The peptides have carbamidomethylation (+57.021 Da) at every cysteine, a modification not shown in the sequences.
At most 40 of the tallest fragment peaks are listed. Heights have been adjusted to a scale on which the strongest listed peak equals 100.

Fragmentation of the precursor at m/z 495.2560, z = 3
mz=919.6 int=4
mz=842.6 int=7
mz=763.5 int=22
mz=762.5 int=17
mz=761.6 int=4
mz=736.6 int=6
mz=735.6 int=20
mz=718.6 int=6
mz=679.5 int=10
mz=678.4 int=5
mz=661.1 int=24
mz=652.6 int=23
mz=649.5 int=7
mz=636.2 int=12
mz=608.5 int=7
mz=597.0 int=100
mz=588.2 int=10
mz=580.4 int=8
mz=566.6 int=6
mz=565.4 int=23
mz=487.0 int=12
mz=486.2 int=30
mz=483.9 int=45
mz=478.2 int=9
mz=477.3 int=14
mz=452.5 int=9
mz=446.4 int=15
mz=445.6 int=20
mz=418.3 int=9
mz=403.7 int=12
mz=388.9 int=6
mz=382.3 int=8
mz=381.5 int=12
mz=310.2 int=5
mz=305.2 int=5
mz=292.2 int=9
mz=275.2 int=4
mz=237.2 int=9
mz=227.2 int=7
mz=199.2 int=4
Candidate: YQQRDDIFIGTK
Assignment confidence: secure
Chemical formula: C66H102N18O21; Share of listed intensity explained: 35%; Bond coverage: 6 of 11; Protein's organism: Staphylococcus aureus; Precursor neutral mass: 1482.746 Da
Assignments:
305.2 y3
418.3 y4
565.4 y5
678.4 y6
597.0 y10 2+
661.1 y11 2+
292.2 b2
403.7 b6 2+
919.6 b7
275.2 b2-NH3

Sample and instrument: The specimen is from Staphylococcus aureus subsp. aureus str. Newman. Conditions of this sample: strain: Newman; material: cells; medium: chemically defined medium without methionine; treatment: methionine addition after methionine deprivation; dose: 10 mM methionine. Protein cleavage by trypsin. Fragment masses are of low resolution, good to about 0.5 m/z.